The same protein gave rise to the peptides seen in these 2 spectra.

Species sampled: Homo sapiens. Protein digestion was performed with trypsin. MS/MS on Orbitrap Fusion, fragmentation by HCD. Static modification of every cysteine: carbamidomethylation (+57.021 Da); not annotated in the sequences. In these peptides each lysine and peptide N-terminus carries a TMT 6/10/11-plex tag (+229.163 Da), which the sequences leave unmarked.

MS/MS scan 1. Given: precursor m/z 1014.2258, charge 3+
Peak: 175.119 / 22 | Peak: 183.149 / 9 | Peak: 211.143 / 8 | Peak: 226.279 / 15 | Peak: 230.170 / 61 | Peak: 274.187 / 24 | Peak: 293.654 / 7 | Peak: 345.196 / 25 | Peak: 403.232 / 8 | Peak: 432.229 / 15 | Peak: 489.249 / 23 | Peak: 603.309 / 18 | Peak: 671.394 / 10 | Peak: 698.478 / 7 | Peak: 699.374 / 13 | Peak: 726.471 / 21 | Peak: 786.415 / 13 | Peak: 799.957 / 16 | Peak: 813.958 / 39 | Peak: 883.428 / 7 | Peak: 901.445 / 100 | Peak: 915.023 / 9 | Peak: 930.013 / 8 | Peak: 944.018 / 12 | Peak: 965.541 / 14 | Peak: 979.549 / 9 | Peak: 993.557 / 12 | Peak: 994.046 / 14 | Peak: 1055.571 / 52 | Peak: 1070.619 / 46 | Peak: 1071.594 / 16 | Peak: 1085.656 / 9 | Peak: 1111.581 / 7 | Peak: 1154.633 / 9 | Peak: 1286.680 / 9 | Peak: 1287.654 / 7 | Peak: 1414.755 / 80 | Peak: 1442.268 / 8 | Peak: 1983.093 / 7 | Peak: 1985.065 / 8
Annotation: y1 +R 175.119, y2 +V 274.187, y3 +E 403.232, y5 +AE 603.309, y9 1055.571, y10 +V 1154.633, y12 +PY 1414.755, y14(2+) +GK 915.023, y15(2+) +T 965.541, y17(2+) +PI 1070.619, b1 +D 345.196, b2 +S 432.229, b3 +G 489.249, b6 +PLS 786.415, b7 +D 901.445, b9 +PI 1111.581, b12(2+) +TGK 813.958, b14(2+) +PY 944.018, b15(2+) +V 993.557, b7-H2O 883.428, internal PL-CO 183.149, internal PL 211.143, internal PITGK 726.471, intact tag 230.170
Interpretation: DSGPLSDPITGKPYVPLLEAEEVR (confidence 0.99)

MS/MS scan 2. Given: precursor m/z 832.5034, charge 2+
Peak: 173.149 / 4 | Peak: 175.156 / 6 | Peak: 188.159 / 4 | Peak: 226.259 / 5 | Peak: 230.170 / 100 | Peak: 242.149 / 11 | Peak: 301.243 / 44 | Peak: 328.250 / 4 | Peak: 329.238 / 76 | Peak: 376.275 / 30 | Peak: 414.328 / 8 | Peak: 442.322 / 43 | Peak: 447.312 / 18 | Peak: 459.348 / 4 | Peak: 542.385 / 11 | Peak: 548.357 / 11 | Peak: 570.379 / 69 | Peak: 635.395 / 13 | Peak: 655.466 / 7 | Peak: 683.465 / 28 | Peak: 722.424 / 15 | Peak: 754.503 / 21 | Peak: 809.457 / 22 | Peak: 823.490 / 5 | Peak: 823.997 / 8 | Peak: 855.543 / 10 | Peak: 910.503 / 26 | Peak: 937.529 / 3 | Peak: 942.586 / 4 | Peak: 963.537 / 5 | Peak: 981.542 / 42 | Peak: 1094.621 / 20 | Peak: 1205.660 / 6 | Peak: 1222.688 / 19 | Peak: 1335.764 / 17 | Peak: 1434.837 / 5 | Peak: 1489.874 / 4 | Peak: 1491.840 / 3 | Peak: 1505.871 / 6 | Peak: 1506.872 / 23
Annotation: y1 +K 376.275, y2 +A 447.312, y3 +T 548.357, y4 +S 635.395, y5 +S 722.424, y6 +S 809.457, y7 +T 910.503, y8 +A 981.542, y9 +I 1094.621, y10 +Q 1222.688, y11 +I 1335.764, b1 +V 329.238, b2 +I 442.322, b3 +Q 570.379, b4 +I 683.465, b5 +A 754.503, b6 +T 855.543, b7 +S 942.586, y8-H2O 963.537, y10-NH3 1205.660, a1 301.243, a2 414.328, a3 542.385, a4 655.466, p-H2O(2+) 823.490, p-NH3(2+) 823.997, internal IQ 242.149, intact tag 230.170
Interpretation: VIQIATSSSTAK (confidence 0.99)

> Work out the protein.
ATP-dependent RNA helicase DHX30 (DHX30, Q7L2E3).

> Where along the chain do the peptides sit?
VIQIATSSSTAK (252-263), DSGPLSDPITGKPYVPLLEAEEVR (389-412).

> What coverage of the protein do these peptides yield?
Coverage by residue: 36 of 1194 (3%).